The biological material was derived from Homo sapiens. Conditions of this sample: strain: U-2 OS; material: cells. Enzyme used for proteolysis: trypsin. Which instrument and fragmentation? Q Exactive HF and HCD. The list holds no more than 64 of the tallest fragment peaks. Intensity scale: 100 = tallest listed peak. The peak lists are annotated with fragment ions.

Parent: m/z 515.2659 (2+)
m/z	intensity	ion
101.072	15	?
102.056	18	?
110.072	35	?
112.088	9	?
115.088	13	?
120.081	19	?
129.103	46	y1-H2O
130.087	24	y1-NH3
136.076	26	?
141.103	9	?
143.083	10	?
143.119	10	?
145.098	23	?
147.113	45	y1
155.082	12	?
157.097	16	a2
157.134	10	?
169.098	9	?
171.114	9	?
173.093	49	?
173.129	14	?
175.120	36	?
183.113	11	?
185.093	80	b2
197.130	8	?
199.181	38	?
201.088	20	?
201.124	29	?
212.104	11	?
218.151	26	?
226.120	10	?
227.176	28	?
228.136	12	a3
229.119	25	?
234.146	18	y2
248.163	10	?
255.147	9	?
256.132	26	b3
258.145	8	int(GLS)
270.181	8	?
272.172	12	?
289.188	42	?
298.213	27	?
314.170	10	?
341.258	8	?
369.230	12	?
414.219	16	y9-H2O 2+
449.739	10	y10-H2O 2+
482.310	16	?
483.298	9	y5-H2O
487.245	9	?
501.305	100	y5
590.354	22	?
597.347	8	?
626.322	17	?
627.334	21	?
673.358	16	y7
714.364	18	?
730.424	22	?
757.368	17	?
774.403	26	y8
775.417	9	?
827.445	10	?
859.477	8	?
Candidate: (+42.01)-AAATGDPGLSK
Probability correct: 99%
Also possible: none
Mods: acetylation on the N-terminus | Calculated mass: 1028.5138 Da | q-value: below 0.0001 | Protein match: Ubiquitin-like modifier-activating enzyme ATG7 (ATG7, O95352) | Location: 2-12 | Observed mass: 1028.517 Da | Order not shown by the fragments: A1-A2, G5-D6, P7-L9